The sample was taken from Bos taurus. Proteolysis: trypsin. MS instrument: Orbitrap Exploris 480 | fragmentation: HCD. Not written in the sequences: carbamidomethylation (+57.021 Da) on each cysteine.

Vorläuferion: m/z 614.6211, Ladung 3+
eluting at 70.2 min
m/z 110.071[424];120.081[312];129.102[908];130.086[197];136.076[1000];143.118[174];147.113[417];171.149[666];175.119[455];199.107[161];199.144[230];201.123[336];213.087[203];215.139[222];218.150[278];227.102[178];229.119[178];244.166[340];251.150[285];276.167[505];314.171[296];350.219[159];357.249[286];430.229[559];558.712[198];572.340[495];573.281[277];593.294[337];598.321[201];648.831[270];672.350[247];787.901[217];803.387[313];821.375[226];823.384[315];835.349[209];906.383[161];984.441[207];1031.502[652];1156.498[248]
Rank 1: SKDDLM(+15.99)EALTEYPDAK (prob. 90%)
Modified residues: oxidation on M6
Elemental formula: C78H124N18O31S
Calculated mass: 1840.8401 Da
Explained intensity: 39%
Bonds covered: 7 of 15
Precursor neutral mass: 1840.841 Da
Termini: one end was not made by the enzyme
Residues the ladder does not order: S1-E7, T10-E11, P13-D14
Marked peaks: [(129.102, "y1-H2O"), (130.086, "y1-NH3"), (136.076, "immonium Y"), (147.113, "y1"), (199.107, "b2-NH3"), (201.123, "y2-NH3"), (218.150, "y2"), (314.171, "int. EAL"), (430.229, "y4"), (593.294, "y5"), (823.384, "y7"), (835.349, "b7"), (906.383, "b8")]